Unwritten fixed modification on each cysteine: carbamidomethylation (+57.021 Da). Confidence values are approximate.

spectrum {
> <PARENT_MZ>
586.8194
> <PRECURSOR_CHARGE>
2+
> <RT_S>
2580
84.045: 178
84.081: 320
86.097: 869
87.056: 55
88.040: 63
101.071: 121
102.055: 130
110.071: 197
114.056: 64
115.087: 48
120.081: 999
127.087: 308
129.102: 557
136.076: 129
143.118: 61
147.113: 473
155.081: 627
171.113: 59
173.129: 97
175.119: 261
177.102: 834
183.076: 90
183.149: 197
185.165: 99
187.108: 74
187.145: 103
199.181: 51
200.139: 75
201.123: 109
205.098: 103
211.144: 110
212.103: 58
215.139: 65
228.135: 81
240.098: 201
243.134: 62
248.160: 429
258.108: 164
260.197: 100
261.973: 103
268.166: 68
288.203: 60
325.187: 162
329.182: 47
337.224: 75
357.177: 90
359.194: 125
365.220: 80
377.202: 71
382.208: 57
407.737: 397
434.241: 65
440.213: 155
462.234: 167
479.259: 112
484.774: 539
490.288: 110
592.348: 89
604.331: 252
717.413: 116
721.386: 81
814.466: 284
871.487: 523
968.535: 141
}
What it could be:
1. GFPGPLNIETK (0.99)
Chemical formula: C54H85N13O16
Calculated monoisotopic mass: 1171.6237 Da
Precursor mass error: +0.4 ppm
Cleavages seen: 9 of 10
Neutral mass: 1171.624 Da
Residues the ladder does not order: G1-F2
Explained peaks: 147.113: y1, 248.160: y2, 377.202: y3, 490.288: y4, 604.331: y5, 717.413: y6, 814.466: y7, 407.737: y7++, 871.487: y8, 968.535: y9, 484.774: y9++, 205.098: b2, 129.102: y1-H2O, 359.194: y3-H2O, 177.102: a2, 127.087: int(PG-CO), 155.081: int(PG), 183.149: int(PL-CO), 200.139: int(LN-CO), 211.144: int(PL), 215.139: int(IE-CO), 228.135: int(LN), 243.134: int(IE), 268.166: int(GPL), 325.187: int(PLN), 357.177: int(NIE), 365.220: int(PGPL), 382.208: int(GPLN), 479.259: int(PGPLN), 592.348: int(PGPLNI), 84.045: imm. E-H2O, 84.081: imm. K-NH3, 86.097: imm. L/I, 87.056: imm. N, 102.055: imm. E, 120.081: imm. F

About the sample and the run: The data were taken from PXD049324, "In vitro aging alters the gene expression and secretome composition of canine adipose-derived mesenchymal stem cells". This one is from Canis lupus familiaris. Recorded for this sample: strain: adipose-derived mesenchymal stem cells; material: secretome (conditioned culture medium); health: healthy donor; medium: serum-free DMEM low glucose, 48 h; extract: TCA/deoxycholate protein precipitation, trypsin digest. The proteins underwent trypsin digestion. Source instrument: Q Exactive Plus.